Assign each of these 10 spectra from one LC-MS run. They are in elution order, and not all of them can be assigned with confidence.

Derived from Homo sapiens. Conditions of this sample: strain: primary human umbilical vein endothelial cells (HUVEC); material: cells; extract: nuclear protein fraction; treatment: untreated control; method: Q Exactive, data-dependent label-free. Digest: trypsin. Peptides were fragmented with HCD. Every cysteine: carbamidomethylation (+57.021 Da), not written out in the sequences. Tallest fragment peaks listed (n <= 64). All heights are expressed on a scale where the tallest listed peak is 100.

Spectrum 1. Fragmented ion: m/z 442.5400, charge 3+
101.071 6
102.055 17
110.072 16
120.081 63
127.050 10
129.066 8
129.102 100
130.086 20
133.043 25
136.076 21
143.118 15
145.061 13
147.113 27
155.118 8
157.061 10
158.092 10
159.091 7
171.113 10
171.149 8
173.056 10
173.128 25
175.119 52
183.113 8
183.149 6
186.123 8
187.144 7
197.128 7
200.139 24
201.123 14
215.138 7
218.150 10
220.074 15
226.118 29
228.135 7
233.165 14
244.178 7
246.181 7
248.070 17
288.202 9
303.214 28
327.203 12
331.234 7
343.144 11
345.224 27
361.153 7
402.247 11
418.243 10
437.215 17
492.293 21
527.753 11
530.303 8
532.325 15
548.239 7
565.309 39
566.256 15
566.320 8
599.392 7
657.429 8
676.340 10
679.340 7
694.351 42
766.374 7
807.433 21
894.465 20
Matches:
1) N[Deamidated]GVCSLEFDRK (90%)
Measured neutral mass: 1324.598 Da
Order not fixed by the main ion series: N1-G2
Assignments:
mz,ion
102.06,Imm-E
120.08,Imm-F
129.10,y1-H2O
130.09,y1-NH3
133.04,Imm-C(cam)
145.06,a2
147.11,y1
173.06,b2
303.21,y2
343.14,internal CSL-H2O
361.15,internal CSL
418.24,y3
527.75,y8++
565.31,y4
676.34,y5-H2O
694.35,y5
807.43,y6
894.47,y7

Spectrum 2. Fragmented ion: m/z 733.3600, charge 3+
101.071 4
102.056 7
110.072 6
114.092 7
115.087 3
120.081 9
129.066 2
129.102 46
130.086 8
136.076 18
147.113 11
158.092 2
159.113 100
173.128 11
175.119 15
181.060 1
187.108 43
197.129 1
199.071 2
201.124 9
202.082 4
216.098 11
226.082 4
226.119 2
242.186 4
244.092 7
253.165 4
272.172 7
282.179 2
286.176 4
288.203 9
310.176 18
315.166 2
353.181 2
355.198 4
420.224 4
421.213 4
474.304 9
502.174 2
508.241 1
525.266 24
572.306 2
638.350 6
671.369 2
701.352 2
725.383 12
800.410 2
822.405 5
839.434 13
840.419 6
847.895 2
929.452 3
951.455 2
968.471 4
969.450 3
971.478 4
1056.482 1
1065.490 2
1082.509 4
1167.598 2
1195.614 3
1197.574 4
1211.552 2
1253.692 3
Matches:
1) SVVSLKNEEENENSISQYK with an M+1 precursor (90%)
Measured neutral mass: 2197.058 Da (M+1 peak)
Order not fixed by the main ion series: S1-V2, S4-E9, S16-Q17
Assignments:
mz,ion
101.07,Imm-Q
102.06,Imm-E
129.10,y1-H2O
130.09,y1-NH3
136.08,Imm-Y
147.11,y1
159.11,a2
173.13,internal SL-CO
187.11,b2
201.12,internal SL
202.08,internal NS
216.10,internal SQ
226.08,internal NE-H2O
242.19,internal LK
244.09,internal NE
286.18,b3
310.18,y2
315.17,internal NSI
355.20,b4-H2O
420.22,y3-H2O
502.17,internal NEEE
508.24,y4-NH3
525.27,y4
638.35,y5
725.38,y6
822.41,y7-NH3
839.43,y7
968.47,y8
1065.49,y9-NH3
1082.51,y9
1211.55,y10

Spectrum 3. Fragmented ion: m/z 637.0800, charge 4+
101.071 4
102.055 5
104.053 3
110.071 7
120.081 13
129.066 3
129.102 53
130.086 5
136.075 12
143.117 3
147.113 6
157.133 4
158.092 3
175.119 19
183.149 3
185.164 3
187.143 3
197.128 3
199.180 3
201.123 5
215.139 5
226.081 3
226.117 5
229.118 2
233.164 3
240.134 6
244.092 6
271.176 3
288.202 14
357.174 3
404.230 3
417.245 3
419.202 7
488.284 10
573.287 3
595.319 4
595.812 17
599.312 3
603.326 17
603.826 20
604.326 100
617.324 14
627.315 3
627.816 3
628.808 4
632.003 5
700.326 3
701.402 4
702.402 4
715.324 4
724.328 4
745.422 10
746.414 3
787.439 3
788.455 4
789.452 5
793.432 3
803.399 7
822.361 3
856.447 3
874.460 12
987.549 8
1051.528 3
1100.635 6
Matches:
1) KVENEDMNKDQILLEKEAELR with an M+1 precursor (80%)
2) something else (20%)
Measured neutral mass: 2544.291 Da (M+1 peak)
Assignments:
mz,ion
101.07,Imm-Q
102.06,Imm-E
104.05,Imm-M
158.09,y1-NH3
175.12,y1
271.18,y2-NH3
288.20,y2
357.17,internal DQI
417.25,y3
488.28,y4
599.31,y5-H2O
617.32,y5
715.32,b6
745.42,y6
856.45,y7-H2O
874.46,y7
987.55,y8
1100.64,y9

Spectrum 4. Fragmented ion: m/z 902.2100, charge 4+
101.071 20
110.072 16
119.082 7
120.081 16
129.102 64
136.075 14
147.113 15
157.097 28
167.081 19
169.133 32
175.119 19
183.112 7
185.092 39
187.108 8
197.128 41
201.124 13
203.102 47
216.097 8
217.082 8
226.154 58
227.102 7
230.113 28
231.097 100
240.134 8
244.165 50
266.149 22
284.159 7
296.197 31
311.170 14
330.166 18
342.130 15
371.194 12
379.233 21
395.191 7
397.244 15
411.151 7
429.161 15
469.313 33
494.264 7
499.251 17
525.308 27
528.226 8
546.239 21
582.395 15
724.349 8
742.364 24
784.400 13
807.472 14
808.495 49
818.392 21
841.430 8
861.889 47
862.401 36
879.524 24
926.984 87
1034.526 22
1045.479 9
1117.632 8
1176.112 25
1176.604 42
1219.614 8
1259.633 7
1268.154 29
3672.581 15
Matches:
1) TEVSEPVVTQPSPSVSQPSTSQSEEKAPELPKPK with an M+1 precursor (80%)
2) TEVSEPVVTQ[Deamidated]PSPSVSQPSTSQSEEKAPELPKPK (10%)
Measured neutral mass: 3604.811 Da (M+1 peak)
Assignments (best match):
mz,ion
101.07,Imm-Q
129.10,y1-H2O
147.11,y1
157.10,internal PS-CO
167.08,internal PS-H2O
169.13,internal PV-CO
183.11,internal VT-H2O
185.09,internal PS
187.11,internal VS
197.13,internal PV
201.12,internal VT
203.10,a2
216.10,internal SQ
217.08,internal SE
226.15,y2-H2O
227.10,internal EP
230.11,internal TQ
231.10,b2
244.17,y2
266.15,internal PSV-H2O
284.16,internal PSV
296.20,internal PVV
330.17,b3
371.19,internal SPSV
397.24,internal PVVT
469.31,y4
494.26,y13+++
499.25,internal PSVSQ
528.23,b5-H2O
546.24,b5
582.40,y5
724.35,b7-H2O
742.36,b7
784.40,y22+++
808.50,y7
841.43,b8
879.52,y8
926.98,y17++
1034.53,y19++
1176.11,y22++
1176.60,y22++ iso1
1219.61,y23++
1259.63,y24-NH3++
1268.15,y24++

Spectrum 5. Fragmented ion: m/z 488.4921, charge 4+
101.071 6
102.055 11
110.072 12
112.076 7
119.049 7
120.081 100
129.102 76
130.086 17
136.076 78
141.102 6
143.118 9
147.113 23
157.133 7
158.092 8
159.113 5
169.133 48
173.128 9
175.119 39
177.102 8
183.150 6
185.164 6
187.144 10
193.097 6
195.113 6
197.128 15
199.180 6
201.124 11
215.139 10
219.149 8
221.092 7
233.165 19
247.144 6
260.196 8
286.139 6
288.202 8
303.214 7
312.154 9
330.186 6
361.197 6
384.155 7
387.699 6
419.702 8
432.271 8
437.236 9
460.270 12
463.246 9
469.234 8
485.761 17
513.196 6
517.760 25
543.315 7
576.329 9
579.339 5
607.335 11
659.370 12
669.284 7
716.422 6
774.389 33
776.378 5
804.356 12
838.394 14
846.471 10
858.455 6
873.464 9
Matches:
1) YKYGYEIPVDM[Oxidation]LCKR (99%)
Measured neutral mass: 1949.939 Da
Order not fixed by the main ion series: Y1-E6, D10-M11
Assignments:
mz,ion
102.06,Imm-E
136.08,Imm-Y
158.09,y1-NH3
175.12,y1
303.21,y2
312.15,internal PVD
384.16,internal YGY
387.70,y6-CH4SO++
419.70,y6++
437.24,y7-CH4SO++
463.25,y3
469.23,y7++
485.76,y8-CH4SO++
513.20,internal YGYE
517.76,y8++
576.33,y4
659.37,y5-CH4SO
774.39,y6-CH4SO
804.36,b6
838.39,y6
873.46,y7-CH4SO

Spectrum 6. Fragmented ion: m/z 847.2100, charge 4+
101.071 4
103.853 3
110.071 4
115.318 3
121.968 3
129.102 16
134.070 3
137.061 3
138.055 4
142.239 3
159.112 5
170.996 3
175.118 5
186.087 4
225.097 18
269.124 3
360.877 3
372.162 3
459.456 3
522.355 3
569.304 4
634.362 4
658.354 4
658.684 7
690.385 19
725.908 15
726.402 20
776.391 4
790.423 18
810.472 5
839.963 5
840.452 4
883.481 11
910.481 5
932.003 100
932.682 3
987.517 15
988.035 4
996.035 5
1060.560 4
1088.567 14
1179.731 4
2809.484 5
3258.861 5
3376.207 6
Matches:
1) KILAAQGQLSAQ[Deamidated]GGAQPSVEAPAAPRPTATQLTR (65%)
2) KILAAQGQLSAQGGAQPSVEAPAAPRPTATQLTR with an M+1 precursor (10%)
3) KILAAQ[Deamidated]GQLSAQGGAQPSVEAPAAPRPTATQLTR (5%)
4) KILAAQGQ[Deamidated]LSAQGGAQPSVEAPAAPRPTATQLTR (5%)
Measured neutral mass: 3384.811 Da
Assignments (best match):
mz,ion
101.07,Imm-Q
175.12,y1
186.09,internal QG
634.36,b13++
690.39,y13++
725.91,y14++
790.42,y15++
810.47,b8
839.96,y16++
883.48,y17++
932.00,y18++
987.52,y30+++
996.04,y19++
1088.57,y22++

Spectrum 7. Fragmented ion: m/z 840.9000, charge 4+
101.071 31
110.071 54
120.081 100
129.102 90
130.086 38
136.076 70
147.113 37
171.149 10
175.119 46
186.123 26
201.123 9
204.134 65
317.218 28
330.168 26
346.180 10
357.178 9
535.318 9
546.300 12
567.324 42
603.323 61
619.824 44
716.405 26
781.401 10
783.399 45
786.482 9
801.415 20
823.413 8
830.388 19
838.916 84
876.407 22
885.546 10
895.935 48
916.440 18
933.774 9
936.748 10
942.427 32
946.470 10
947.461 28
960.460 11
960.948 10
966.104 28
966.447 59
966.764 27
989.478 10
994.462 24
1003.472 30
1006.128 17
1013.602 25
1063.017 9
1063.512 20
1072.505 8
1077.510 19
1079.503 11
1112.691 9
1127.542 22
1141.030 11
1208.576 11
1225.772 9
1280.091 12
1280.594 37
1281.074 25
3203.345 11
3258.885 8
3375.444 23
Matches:
1) VVRPDSELGERPPEDNQ[Deamidated]SFQYDHEAFLGK (75%)
2) VVRPDSELGERPPEDNQSFQ[Deamidated]YDHEAFLGK (15%)
Measured neutral mass: 3359.571 Da
Assignments (best match):
mz,ion
101.07,Imm-Q
110.07,Imm-H
120.08,Imm-F
129.10,y1-H2O
130.09,y1-NH3
136.08,Imm-Y
147.11,y1
171.15,a2
186.12,y2-H2O
204.13,y2
317.22,y3
330.17,internal SEL
535.32,y5
567.32,b5
619.82,b11++
781.40,b14++
783.40,b7
801.42,y7
830.39,b15-NH3++
838.92,b15++
895.94,b16++
916.44,y8
960.46,b17++
966.45,b25+++
1077.51,b19++
1079.50,y9
1280.59,b22++
1281.07,y22-NH3++

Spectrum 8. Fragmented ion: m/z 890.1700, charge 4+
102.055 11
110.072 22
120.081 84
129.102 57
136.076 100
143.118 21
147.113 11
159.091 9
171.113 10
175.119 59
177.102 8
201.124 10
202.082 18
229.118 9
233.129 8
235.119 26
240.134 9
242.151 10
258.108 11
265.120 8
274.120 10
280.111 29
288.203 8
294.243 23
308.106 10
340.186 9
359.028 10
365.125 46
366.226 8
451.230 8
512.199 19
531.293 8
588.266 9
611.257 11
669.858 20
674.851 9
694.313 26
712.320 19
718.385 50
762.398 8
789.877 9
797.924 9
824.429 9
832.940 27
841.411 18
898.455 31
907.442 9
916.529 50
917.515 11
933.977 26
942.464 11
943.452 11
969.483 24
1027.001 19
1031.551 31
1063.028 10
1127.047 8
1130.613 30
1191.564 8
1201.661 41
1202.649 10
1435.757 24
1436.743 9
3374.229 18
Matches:
1) CFGFVTYSNVEEADAAMAASPHAVDGNTVELKR with an M+1 precursor (90%)
Measured neutral mass: 3556.651 Da (M+1 peak)
Order not fixed by the main ion series: C1-F2, Y7-V10, E12-A13, A18-S20, G26-K32
Assignments:
mz,ion
102.06,Imm-E
110.07,Imm-H
120.08,Imm-F
136.08,Imm-Y
143.12,internal AV-CO
171.11,internal AV
175.12,y1
201.12,internal VT
202.08,internal SN
229.12,internal VE
235.12,internal PH
258.11,internal ADA
265.12,internal TY
274.12,internal AAM
280.11,a2
308.11,b2
365.13,b3
451.23,internal FGFV
512.20,b4
611.26,b5
669.86,y12++
694.31,b6-H2O
712.32,b6
718.39,y13++
824.43,y16-NH3++
832.94,y16++
898.46,y17++
916.53,y8
933.98,y18++
969.48,y19++
1027.00,y20++
1031.55,y9
1127.05,y22++
1130.61,y10
1191.56,y23++
1201.66,y11
1435.76,y13

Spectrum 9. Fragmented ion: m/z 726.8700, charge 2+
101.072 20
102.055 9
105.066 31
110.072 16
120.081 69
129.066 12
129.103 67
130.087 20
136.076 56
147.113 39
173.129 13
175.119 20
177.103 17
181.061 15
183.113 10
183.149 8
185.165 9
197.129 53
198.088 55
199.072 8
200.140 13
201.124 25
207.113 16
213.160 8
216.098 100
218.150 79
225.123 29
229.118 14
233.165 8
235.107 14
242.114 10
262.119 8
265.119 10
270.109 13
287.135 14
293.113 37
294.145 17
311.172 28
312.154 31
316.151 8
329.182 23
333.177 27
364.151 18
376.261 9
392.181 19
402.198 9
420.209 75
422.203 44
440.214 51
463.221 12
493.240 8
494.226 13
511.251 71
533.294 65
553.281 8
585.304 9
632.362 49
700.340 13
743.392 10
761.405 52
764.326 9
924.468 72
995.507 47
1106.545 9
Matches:
1) QISQAYEVLSDAK with an M+1 precursor (85%)
2) something else (15%)
Measured neutral mass: 1451.725 Da (M+1 peak)
Order not fixed by the main ion series: Q1-S3
Assignments:
mz,ion
101.07,a1
102.06,Imm-E
129.10,y1-H2O
130.09,y1-NH3
136.08,Imm-Y
147.11,y1
185.17,internal VL-CO
198.09,internal SQ-H2O
200.14,y2-H2O
201.12,y2-NH3
207.11,internal AY-CO
213.16,internal VL
216.10,internal SQ
218.15,y2
225.12,b2-NH3
229.12,internal EV
235.11,internal AY
265.12,internal YE-CO
287.14,internal SQA
293.11,internal YE
311.17,b3-H2O
312.15,b3-NH3
316.15,y3-NH3
329.18,b3
333.18,y3
364.15,internal AYE
392.18,internal YEV
402.20,y4-H2O
420.21,y4
440.21,b4-NH3
463.22,internal AYEV
511.25,b5-NH3
533.29,y5
553.28,y10-H2O++
632.36,y6
743.39,y7-H2O
761.41,y7
924.47,y8
995.51,y9
1106.55,y10-NH3

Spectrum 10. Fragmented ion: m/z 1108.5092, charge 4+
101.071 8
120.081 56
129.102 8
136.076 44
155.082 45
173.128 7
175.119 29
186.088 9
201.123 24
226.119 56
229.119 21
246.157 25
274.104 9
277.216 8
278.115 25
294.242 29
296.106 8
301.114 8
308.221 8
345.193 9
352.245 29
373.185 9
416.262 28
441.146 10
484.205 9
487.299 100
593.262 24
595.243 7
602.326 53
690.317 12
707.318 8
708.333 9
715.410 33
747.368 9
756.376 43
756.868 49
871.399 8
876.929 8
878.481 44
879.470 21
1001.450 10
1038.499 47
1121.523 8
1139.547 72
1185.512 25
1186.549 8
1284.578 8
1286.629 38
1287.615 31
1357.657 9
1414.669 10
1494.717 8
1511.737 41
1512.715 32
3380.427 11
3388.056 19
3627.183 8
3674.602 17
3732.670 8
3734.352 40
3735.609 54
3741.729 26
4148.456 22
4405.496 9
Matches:
1) FGM[Oxidation]DKIYEGQVEVTGDEYNVESIDGQPGAFTCYLDAGLAR (99%)
Measured neutral mass: 4430.008 Da
Order not fixed by the main ion series: F1-K5, E8-Q10, T14-Q26, G37-L38
Assignments:
mz,ion
101.07,Imm-Q
120.08,Imm-F
136.08,Imm-Y
155.08,internal PG
173.13,internal VT-CO
175.12,y1
186.09,internal GQ
201.12,internal VT
226.12,internal QP
229.12,internal VE
246.16,y2
274.10,internal TGD
278.12,internal YN
301.11,internal DGQ
373.19,internal PGAF
416.26,y4
487.30,y5
593.26,b10++
595.24,b5
602.33,y6
690.32,b6-H2O
707.32,b12++
708.33,b6
715.41,y7
747.37,y14-H2O++
756.38,y14++
756.87,b13++
871.40,b7
878.48,y8
1038.50,y9
1121.52,y10-H2O
1139.55,y10
1185.51,b10
1284.58,b11
1286.63,y11
1357.66,y12
1414.67,y13
1494.72,b13-H2O
1511.74,y14
1512.72,b13